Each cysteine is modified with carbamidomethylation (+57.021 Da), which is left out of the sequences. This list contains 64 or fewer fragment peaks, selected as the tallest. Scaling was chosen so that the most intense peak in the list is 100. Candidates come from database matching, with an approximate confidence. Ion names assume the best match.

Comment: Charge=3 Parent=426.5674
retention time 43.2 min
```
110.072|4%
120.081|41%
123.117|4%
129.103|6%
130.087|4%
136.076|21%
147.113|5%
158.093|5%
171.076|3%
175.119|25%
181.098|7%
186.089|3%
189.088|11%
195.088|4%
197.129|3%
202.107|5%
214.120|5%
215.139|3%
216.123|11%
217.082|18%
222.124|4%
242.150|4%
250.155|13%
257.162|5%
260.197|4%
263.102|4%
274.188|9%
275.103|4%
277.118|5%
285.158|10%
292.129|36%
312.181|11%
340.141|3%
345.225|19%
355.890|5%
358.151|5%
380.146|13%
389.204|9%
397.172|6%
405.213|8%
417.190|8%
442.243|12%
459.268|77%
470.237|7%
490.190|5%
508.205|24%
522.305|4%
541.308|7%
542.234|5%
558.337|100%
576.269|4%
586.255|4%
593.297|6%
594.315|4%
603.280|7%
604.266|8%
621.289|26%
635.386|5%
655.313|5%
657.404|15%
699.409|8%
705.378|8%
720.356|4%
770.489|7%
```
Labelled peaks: y1+ 175.119; y2+ 274.188; y3+ 345.225; y4+ 459.268; y5+ 558.337; y6+ 657.404; y7+ 770.489; b2+ 217.082; b3+ 380.146; b4+ 508.205; b5+ 621.289; b6+ 720.356; y1-NH3+ 158.093; y2-NH3+ 257.162; y4-NH3+ 442.243; y5-NH3+ 541.308; b4-H2O+ 490.190; b5-H2O+ 603.280; b5-NH3+ 604.266; a2+ 189.088; a5+ 593.297; int NA 186.089; int VN 214.120; int QL 242.150; int VNA 285.158; int YQ 292.129; int YQL 405.213; immonium Y 136.076
What it could be:
1) SEYQLVVNAVR	near certain
Mods: none
Chemical formula: C56H92N16O18
Calculated mass: 1276.6776 Da
Precursor error: +2.2 ppm
Backbone bonds with an ion: 9 of 10
Neutral mass: 1276.680 Da
Stretches of unproven order: S1-E2

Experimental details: Taxon: Homo sapiens. Digestion enzyme: trypsin. The fragmentation method was HCD.